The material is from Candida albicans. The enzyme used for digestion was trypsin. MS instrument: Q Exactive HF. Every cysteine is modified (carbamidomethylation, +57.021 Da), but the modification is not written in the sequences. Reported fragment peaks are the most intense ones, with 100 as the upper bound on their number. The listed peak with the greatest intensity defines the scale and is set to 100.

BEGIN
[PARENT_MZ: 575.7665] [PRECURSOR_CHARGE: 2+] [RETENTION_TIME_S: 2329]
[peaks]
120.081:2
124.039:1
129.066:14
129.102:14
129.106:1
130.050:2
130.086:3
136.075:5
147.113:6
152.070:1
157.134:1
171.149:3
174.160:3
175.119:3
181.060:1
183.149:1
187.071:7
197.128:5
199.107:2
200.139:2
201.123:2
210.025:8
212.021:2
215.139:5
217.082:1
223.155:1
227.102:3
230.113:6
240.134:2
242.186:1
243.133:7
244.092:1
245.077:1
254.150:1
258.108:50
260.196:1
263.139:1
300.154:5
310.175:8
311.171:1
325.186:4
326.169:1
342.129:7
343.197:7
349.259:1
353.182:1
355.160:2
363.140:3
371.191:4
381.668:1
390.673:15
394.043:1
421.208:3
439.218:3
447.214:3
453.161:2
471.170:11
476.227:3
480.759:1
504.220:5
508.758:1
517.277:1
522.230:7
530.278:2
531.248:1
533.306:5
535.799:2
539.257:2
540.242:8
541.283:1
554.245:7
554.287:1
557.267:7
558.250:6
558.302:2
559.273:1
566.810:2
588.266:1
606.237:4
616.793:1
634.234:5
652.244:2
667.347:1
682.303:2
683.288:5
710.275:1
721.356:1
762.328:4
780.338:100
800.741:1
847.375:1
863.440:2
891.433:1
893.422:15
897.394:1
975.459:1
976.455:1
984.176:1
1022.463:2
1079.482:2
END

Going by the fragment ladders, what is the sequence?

With m/z 575.7665 and charge 2+, the precursor has a neutral mass of 1149.518 Da.

The y series is read from the C-terminus and starts from water plus a proton (19.018):
y1 147.113: +128.095 = K
y2 310.175: +163.062 = Y
y3 439.218: +129.043 = E
y4 554.245: +115.027 = D
y5 683.288: +129.043 = E
y6 780.338: +97.050 = P
y7 893.422: +113.084 = L/I
y8 1022.463: +129.041 = E
y9 1079.482: +57.019 = G
MH+ minus the last y ion: 71.04 = A

b ions, from the N-terminus, starting at a proton (1.007):
b? 129.066: +128.059 = a gap that fits Q, or A + G (order open)
b? 258.108: +129.042 = E
b? 371.191: +113.083 = L/I

Matched peptide: AGELPEDEYK. Calculated mass: 1149.519 Da. Caveat: nothing in these steps tells L from I.

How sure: firm
Assignments: y1 at 147.113, y2 at 310.175, y3 at 439.218, y4 at 554.245, y5 at 683.288, y6 at 780.338, y6^2 at 390.673, y7 at 893.422, y7^2 at 447.214, y8 at 1022.463, y9 at 1079.482, y9^2 at 540.242, b2 at 129.066, b3 at 258.108, b4 at 371.191, y1-18 at 129.102, y1-17 at 130.086, y3-18 at 421.208, y6-18 at 762.328, y6-18^2 at 381.668, b4-18 at 353.182, a3 at 230.113, a4 at 343.197, int GE at 187.071, int PE-28 at 199.107, int EL-28 at 215.139, int ED-28 at 217.082, int PE at 227.102, int EL at 243.133, int ED at 245.077, int GEL at 300.154, int PED at 342.129, int PEDE at 471.170, int PEDEY at 634.234, immonium Y at 136.075